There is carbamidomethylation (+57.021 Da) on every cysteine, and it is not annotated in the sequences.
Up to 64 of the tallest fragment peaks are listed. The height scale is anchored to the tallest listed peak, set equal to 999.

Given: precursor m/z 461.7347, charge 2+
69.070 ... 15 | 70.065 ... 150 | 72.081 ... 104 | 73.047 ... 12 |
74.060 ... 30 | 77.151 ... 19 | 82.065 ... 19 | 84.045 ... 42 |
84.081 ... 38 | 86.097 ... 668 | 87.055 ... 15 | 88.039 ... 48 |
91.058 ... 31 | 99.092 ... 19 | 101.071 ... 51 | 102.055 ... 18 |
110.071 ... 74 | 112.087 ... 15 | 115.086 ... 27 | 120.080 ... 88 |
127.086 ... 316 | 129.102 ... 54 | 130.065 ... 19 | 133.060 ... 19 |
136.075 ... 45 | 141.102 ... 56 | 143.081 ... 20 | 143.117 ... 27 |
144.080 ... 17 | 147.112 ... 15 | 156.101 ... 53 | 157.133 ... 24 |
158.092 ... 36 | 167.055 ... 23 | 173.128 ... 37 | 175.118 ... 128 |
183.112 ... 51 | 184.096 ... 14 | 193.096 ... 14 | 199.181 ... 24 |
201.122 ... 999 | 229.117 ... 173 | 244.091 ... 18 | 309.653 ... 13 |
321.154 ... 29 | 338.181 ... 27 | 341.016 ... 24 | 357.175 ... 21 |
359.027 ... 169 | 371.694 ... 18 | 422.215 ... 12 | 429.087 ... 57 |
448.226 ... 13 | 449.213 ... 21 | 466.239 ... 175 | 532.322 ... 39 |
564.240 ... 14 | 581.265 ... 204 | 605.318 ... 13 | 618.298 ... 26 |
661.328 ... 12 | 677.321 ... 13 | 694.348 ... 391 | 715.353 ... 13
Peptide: DILDQYR (99%)
PTMs: none; Calculated mass: 921.4556 Da; Precursor error: -0.8 ppm; Backbone bonds with an ion: 5 of 6; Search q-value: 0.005; Observed mass: 921.455 Da; Residues whose order the peaks leave open: D1-I2
Annotated peaks:
  175.118 y1
  338.181 y2
  466.239 y3
  581.265 y4
  694.348 y5
  229.117 b2
  158.092 y1-NH3
  321.154 y2-NH3
  448.226 y3-H2O
  449.213 y3-NH3
  564.240 y4-NH3
  677.321 y5-NH3
  88.039 a1
  201.122 a2
  244.091 internal DQ
  357.175 internal LDQ
  84.045 Q-NH3 immonium
  86.097 L/I immonium
  101.071 Q immonium
  112.087 R-NH3 immonium
  136.075 Y immonium

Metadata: Sample conditions: material: lung. Cleaved with trypsin. The spectra were recorded with HCD fragmentation.